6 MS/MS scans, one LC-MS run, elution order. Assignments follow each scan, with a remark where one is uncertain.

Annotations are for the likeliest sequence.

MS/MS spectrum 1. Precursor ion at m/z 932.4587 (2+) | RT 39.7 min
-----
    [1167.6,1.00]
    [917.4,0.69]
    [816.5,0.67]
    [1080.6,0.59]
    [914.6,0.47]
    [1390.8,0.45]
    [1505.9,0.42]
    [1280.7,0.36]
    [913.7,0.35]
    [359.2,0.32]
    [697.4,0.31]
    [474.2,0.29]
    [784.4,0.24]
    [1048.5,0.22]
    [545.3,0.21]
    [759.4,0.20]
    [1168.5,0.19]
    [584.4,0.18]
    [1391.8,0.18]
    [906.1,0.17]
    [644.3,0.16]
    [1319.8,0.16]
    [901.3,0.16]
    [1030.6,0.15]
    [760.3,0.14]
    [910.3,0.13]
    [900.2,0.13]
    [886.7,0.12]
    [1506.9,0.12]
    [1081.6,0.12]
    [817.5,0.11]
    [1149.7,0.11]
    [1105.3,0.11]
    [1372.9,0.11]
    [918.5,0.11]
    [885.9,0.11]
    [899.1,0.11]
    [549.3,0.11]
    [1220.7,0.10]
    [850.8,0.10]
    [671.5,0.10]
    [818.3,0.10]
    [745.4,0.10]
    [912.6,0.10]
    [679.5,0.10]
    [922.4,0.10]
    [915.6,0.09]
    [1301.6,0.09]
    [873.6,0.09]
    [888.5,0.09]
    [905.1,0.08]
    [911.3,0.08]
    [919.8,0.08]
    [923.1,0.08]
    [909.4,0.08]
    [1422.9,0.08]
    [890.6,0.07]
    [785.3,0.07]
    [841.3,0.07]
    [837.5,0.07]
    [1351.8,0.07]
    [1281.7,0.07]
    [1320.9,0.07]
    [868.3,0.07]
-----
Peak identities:
* 359.2 = y3 +PSR
* 474.2 = y4 +D
* 545.3 = y5 +A
* 644.3 = y6 +V
* 759.4 = y7 +D
* 816.5 = y8 +G
* 917.4 = y9 +T
* 1080.6 = y10 +Y
* 1167.6 = y11 +S
* 1280.7 = y12 +I
* 1351.8 = y13 +A
* 1422.9 = y14 +A
* 584.4 = b7
* 697.4 = b8 +I
* 784.4 = b9 +S
* 1048.5 = b11 +YT
* 1220.7 = b13 +GD
* 1319.8 = b14 +V
* 1390.8 = b15 +A
* 1505.9 = b16 +D
* 679.5 = b8-H2O
* 1030.6 = b11-H2O
* 1301.6 = b14-H2O
* 785.3 = b9 iso1
* 817.5 = y8 iso1
* 918.5 = y9 iso1
* 1081.6 = y10 iso1
* 1168.5 = y11 iso1
* 1281.7 = y12 iso1
* 1320.9 = b14 iso1
* 1391.8 = b15 iso1
* 1506.9 = b16 iso1
Interpretation: GGVVEAAISYTGDVADPSR
Confidence: confident, 99%
Alternative assignments: nothing close
Cleavages seen: 12 of 18 | Source protein: Pyruvate carboxylase, mitochondrial (PC, P11498)

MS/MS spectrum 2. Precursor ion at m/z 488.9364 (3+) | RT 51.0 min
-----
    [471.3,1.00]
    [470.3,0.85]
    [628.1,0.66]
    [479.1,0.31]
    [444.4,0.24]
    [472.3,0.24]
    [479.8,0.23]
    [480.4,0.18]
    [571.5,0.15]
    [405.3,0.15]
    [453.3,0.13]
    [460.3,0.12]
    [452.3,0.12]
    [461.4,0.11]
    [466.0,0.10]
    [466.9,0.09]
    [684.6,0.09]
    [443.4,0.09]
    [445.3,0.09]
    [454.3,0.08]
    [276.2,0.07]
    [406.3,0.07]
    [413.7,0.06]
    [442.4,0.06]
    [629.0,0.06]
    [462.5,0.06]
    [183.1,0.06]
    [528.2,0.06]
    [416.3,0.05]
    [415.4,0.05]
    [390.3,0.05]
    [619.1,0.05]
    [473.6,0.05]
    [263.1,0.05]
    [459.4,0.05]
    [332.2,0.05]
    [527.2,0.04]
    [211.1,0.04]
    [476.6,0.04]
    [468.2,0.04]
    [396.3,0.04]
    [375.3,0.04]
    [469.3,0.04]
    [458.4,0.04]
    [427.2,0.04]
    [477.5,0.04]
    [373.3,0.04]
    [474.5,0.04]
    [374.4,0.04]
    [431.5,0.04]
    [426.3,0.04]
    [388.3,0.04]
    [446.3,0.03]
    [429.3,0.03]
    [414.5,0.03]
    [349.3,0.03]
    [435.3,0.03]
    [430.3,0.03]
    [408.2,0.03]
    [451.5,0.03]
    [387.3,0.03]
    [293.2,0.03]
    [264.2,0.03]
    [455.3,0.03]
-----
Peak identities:
* 390.3 = y3 +QSR
* 527.2 = y4 +H
* 471.3 = y7^2 +DWL
* 571.5 = y9^2 +SL
* 628.1 = y10^2 +L
* 684.6 = y11^2 +I
* 211.1 = b2 +PI
Interpretation: PILSLDWLHQSR
Confidence: confident, 99%
Alternative assignments: nothing close
Cleavages seen: 6 of 11 | Source protein: Mediator of DNA damage checkpoint protein 1 (MDC1, Q14676)

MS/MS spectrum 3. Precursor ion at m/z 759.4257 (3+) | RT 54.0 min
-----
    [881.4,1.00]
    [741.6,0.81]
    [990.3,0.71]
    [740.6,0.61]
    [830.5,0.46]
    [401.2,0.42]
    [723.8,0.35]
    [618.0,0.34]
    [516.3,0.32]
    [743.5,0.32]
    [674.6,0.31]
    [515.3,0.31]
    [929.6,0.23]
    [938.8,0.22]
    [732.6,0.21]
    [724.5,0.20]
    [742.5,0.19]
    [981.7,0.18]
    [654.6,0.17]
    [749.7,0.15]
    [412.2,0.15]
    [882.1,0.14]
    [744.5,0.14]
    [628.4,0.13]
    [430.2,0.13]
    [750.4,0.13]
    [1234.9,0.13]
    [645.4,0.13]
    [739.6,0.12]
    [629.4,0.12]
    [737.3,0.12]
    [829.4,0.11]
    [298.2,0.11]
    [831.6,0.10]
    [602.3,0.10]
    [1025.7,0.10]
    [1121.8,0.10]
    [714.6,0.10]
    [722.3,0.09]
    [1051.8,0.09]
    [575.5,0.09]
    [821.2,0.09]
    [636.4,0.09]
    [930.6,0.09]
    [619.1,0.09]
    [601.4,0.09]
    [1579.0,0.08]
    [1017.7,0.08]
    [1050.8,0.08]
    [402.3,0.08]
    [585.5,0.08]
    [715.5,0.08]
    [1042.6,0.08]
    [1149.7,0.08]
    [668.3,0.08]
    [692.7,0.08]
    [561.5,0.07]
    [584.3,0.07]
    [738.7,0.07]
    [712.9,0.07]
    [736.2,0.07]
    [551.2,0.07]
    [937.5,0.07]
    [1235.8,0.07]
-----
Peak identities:
* 401.2 = y3 +PER
* 515.3 = y4 +N
* 628.4 = y5 +L
* 743.5 = y6 +N(deam)
* 830.5 = y7 +S
* 1042.6 = y9 +LV
* 821.2 = y16^2
* 990.3 = y20^2
* 298.2 = b3 +IAI
* 636.4 = b7
* 1121.8 = b13
* 561.5 = b13^2
* 618.0 = b14^2 +L
* 674.6 = b15^2 +L
* 723.8 = b16^2 +V
* 881.4 = b19^2 +SN(deam)L
* 938.8 = b20^2 +N
* 1051.8 = b22^2 +PE
* 929.6 = y8 or b20-H2O^2
* 402.3 = y3 iso1
* 744.5 = y6 iso1
* 831.6 = y7 iso1
Interpretation: IAIPGLAGAGNSVLLVSN(deam)LNPER
Confidence: likely, 75%
Alternative assignments: IAIPGLAGAGNSVLLVSNLN(deam)PER [unlikely, 20%]
These differ only in where the modification sits.
Source protein: Polypyrimidine tract-binding protein 1 (PTBP1, P26599)

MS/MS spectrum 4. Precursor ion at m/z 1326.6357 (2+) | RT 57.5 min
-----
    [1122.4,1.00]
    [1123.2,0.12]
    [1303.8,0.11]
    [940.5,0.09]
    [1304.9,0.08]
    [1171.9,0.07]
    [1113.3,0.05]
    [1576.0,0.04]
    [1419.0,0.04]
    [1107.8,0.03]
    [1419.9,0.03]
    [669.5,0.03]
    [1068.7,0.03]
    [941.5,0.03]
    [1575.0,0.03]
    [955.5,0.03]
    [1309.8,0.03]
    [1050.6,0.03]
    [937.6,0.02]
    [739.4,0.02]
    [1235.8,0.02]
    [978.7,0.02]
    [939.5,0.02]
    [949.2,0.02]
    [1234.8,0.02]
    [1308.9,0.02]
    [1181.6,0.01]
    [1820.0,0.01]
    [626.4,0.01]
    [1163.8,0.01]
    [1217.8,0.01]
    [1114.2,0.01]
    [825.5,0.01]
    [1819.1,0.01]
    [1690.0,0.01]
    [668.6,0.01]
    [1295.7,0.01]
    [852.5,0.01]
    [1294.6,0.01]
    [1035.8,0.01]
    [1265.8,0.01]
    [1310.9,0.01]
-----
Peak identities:
* 978.7 = y9
* 1107.8 = y10 +E
* 1303.8 = y12 +PV
* 1419.0 = y13 +D
* 1575.0 = y15 +GV
* 1122.4 = y21^2
* 1171.9 = y22^2 +V
* 1234.8 = b11
* 1113.3 = y21-H2O^2
* 1050.6 = a9
* 1304.9 = y12 iso1
* 1419.9 = y13 iso1
Interpretation: FYVPPTQ(deam)EDGVDPVEAFAQ(deam)NVLSK
Confidence: possible, 50%
Alternative assignments: FYVPPTQ(deam)EDGVDPVEAFAQN(deam)VLSK [unlikely, 35%]
These differ only in where the modification sits.
Source protein: FACT complex subunit SSRP1 (SSRP1, Q08945)

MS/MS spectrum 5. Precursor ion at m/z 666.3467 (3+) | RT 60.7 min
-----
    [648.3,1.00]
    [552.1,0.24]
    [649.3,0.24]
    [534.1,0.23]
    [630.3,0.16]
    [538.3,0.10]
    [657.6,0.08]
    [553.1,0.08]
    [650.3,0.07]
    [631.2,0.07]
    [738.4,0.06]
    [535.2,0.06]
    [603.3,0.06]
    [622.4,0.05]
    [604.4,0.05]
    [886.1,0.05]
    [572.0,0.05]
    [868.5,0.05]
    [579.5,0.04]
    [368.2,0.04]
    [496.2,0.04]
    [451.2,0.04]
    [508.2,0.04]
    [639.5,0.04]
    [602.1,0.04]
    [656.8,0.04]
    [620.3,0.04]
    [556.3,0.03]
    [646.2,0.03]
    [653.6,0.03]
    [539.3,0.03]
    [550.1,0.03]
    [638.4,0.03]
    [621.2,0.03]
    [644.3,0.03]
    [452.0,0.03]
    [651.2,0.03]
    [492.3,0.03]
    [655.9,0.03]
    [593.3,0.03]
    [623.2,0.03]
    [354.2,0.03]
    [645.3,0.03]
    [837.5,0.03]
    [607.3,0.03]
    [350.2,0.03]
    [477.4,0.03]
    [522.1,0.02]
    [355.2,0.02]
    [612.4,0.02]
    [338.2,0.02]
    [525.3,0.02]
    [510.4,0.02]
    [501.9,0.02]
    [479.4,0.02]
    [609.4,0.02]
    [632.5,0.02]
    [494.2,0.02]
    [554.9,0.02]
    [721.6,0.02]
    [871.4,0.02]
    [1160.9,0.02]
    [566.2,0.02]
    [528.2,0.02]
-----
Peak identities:
* 451.2 = y3 +M(ox)ER
* 538.3 = y4 +S
* 738.4 = y6 +AQ(deam)
* 837.5 = y7 +V
* 554.9 = y10^2 +ISA
* 886.1 = y16^2
* 556.3 = b5
* 630.3 = b12^2
* 539.3 = y4 iso1
Interpretation: LLETVLGYISAVAQ(deam)SM(ox)ER
Confidence: likely, 70%
Alternative assignments: nothing close

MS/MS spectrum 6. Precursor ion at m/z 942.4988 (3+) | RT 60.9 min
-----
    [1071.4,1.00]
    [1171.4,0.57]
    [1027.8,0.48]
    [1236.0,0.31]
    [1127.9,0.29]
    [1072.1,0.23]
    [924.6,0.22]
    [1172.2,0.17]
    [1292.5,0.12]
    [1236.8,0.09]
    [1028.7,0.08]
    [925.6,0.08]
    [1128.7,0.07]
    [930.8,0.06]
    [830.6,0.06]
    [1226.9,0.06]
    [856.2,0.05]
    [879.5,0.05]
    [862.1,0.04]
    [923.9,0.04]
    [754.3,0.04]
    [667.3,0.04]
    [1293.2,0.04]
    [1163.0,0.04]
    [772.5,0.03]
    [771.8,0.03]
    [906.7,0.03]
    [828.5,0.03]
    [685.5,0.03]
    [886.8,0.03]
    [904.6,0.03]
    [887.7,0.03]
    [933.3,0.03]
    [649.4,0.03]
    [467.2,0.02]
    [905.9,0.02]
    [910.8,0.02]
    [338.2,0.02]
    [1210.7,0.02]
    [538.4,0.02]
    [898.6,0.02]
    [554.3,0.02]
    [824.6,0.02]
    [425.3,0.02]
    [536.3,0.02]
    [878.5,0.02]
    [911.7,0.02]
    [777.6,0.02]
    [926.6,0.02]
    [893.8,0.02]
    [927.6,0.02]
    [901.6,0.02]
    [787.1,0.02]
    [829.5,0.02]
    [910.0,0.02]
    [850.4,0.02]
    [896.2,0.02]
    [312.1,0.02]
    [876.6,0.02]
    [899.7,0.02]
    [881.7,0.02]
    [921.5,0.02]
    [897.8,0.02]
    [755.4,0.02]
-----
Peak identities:
* 830.6 = y14^2
* 1027.8 = y18^2
* 1071.4 = y19^2 +S
* 1127.9 = y20^2 +I
* 1171.4 = y21^2 +S
* 1236.0 = y22^2 +E
* 1292.5 = y23^2 +L
* 772.5 = b7
* 338.2 = b3-H2O
* 467.2 = b4-H2O
* 667.3 = b6-H2O
* 754.3 = b7-H2O
* 755.4 = b7-H2O iso1
Interpretation: ELLESISPALLSYLQEHAQ(deam)EVVLDK
Confidence: possible, 40%
Alternative assignments: ELLESISPALLSYLQ(deam)EHAQEVVLDK [unlikely, 35%]
These differ only in where the modification sits.

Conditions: Species of origin: Homo sapiens. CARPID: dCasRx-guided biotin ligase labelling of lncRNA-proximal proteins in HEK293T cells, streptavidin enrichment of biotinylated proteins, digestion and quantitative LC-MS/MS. Experimental condition: strain: HEK293T; material: cells; treatment: bait: MALAT1-targeting guide RNA; method: CARPID proximity labelling, LC-MS/MS. Protease: trypsin. Fragment tolerance: 0.5 m/z.